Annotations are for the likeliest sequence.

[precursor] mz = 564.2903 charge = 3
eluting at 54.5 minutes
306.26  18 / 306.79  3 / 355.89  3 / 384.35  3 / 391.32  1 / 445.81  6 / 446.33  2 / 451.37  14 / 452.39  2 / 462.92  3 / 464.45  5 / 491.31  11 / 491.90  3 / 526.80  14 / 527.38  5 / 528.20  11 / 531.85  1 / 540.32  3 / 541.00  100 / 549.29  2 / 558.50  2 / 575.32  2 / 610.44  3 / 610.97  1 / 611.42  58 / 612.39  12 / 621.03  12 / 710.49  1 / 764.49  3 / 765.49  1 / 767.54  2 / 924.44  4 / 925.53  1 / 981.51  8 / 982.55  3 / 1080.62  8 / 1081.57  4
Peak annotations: 451.37 is y1 +K(+304.21); 611.42 is y2 +C(+57.02); 306.26 is y2^2+; 710.49 is y3 +V; 355.89 is y3^2+; 767.54 is y4 +G; 384.35 is y4^2+; 464.45 is y5^2+ +C(+57.02); 764.49 is b4; 924.44 is b5 +C(+57.02); 462.92 is b5^2+; 981.51 is b6 +G; 491.31 is b6^2+; 1080.62 is b7 +V; 541.00 is b7^2+; 621.03 is b8^2+ +C(+57.02); 558.50 is p-H2O^3+; 452.39 is y1 13C; 612.39 is y2 13C; 765.49 is b4 13C; 925.53 is b5 13C; 982.55 is b6 13C; 1081.57 is b7 13C
Putative IDs: {"(+304.21)-GIC(+57.02)EC(+57.02)GVC(+57.02)K(+304.21)": "almost certain"}
Chemical formula: C57[13C]14H121N15[15N]4O21S3 | Error: -0.4 ppm | Matched intensity: 83% | Bond coverage: 5 of 8 | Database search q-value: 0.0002 | Protein match: Integrin beta-1 (ITGB1, P05556) | Protein positions: 611-619 | Measured neutral mass: 1689.849 Da | Residues the ladder does not order: G1-E4

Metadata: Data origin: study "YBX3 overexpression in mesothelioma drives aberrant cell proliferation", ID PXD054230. The specimen is from Homo sapiens. OOPS (AGPC phase partition) interfaces and inputs solubilised in RapiGest, reduced, alkylated, trypsin digested, TMTpro labelled, high-pH reverse-phase fractionated; nano-LC C18 on Orbitrap Eclipse, DDA with TMT MS2/MS3. Recorded for this sample: material: cultured cells; extract: OOPS interface (RNA-bound proteins); mixed conditions: mesothelioma patient-derived cell lines 7T, 8T, 13T and healthy primary control cells. The proteins had been digested by trypsin. Frag. method: CID. Fragments were measured at unit resolution, so match them within 0.5 m/z.